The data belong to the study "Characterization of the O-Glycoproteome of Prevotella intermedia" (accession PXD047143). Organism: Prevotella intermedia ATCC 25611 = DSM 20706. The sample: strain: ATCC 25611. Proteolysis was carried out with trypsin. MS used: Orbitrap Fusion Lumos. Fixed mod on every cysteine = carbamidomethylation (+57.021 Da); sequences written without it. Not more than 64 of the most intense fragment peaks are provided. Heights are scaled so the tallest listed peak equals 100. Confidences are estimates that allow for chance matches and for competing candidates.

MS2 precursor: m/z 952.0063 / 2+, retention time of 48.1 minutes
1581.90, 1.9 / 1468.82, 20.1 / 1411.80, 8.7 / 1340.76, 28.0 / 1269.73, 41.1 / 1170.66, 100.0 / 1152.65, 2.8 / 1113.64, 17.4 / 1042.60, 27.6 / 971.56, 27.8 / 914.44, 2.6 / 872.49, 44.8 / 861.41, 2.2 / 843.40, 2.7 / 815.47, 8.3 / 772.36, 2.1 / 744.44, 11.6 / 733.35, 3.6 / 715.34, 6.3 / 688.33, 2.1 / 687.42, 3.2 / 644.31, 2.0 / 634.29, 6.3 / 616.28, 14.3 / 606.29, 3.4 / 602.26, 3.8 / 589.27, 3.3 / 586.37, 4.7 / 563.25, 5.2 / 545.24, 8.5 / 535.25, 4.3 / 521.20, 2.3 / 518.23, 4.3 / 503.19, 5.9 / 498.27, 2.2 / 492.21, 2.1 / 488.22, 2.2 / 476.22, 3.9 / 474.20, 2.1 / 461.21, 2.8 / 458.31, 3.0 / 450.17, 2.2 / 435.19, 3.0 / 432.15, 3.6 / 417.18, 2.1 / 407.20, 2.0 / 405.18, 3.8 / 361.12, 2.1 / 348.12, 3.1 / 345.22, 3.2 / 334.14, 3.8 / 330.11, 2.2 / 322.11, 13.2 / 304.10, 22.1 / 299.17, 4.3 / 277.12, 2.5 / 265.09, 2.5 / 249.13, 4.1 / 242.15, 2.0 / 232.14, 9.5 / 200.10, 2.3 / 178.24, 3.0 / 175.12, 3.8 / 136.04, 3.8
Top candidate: GTM[+31.9898]IGAAVGAAVGAGTGALIGR
Estimated confidence: strong
PTMs: dioxidation on M3
Theoretical neutral mass: 1901.9993 Da
Explained intensity: 90%
Cleavages seen: 18 of 21
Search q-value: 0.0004
Precursor neutral mass: 1901.998 Da
Fragment matches:
1581.90, 1.9 <y19> / 1468.82, 20.1 <y18> / 1411.80, 8.7 <y17> / 1340.76, 28.0 <y16> / 1269.73, 41.1 <y15> / 1170.66, 100.0 <y14> / 1152.65, 2.8 <y14-H2O> / 1113.64, 17.4 <y13> / 1042.60, 27.6 <y12> / 971.56, 27.8 <y11> / 914.44, 2.6 <b11-H2O> / 872.49, 44.8 <y10> / 861.41, 2.2 <b10> / 843.40, 2.7 <b10-H2O> / 815.47, 8.3 <y9> / 772.36, 2.1 <b9-H2O> / 744.44, 11.6 <y8> / 733.35, 3.6 <b8> / 715.34, 6.3 <b8-H2O> / 688.33, 2.1 <?> / 687.42, 3.2 <y7> / 644.31, 2.0 <?> / 634.29, 6.3 <b7> / 616.28, 14.3 <b7-H2O> / 606.29, 3.4 <a7> / 602.26, 3.8 <?> / 589.27, 3.3 <?> / 586.37, 4.7 <y6> / 563.25, 5.2 <b6> / 545.24, 8.5 <b6-H2O> / 535.25, 4.3 <a6> / 521.20, 2.3 <?> / 518.23, 4.3 <?> / 503.19, 5.9 <?> / 498.27, 2.2 <?> / 492.21, 2.1 <b5> / 488.22, 2.2 <?> / 476.22, 3.9 <?> / 474.20, 2.1 <b5-H2O> / 461.21, 2.8 <?> / 458.31, 3.0 <y4> / 450.17, 2.2 <?> / 435.19, 3.0 <b4> / 432.15, 3.6 <?> / 417.18, 2.1 <b4-H2O> / 407.20, 2.0 <a4> / 405.18, 3.8 <int(M[+31.9898]IGA)> / 361.12, 2.1 <?> / 348.12, 3.1 <?> / 345.22, 3.2 <y3> / 334.14, 3.8 <int(M[+31.9898]IG)> / 330.11, 2.2 <?> / 322.11, 13.2 <b3> / 304.10, 22.1 <b3-H2O> / 299.17, 4.3 <int(GAAV)> / 277.12, 2.5 <int(M[+31.9898]I)> / 265.09, 2.5 <int(TM[+31.9898])> / 249.13, 4.1 <int(M[+31.9898]I-CO)> / 242.15, 2.0 <int(IGA)> / 232.14, 9.5 <y2> / 200.10, 2.3 <int(GAA)> / 178.24, 3.0 <?> / 175.12, 3.8 <y1> / 136.04, 3.8 <?>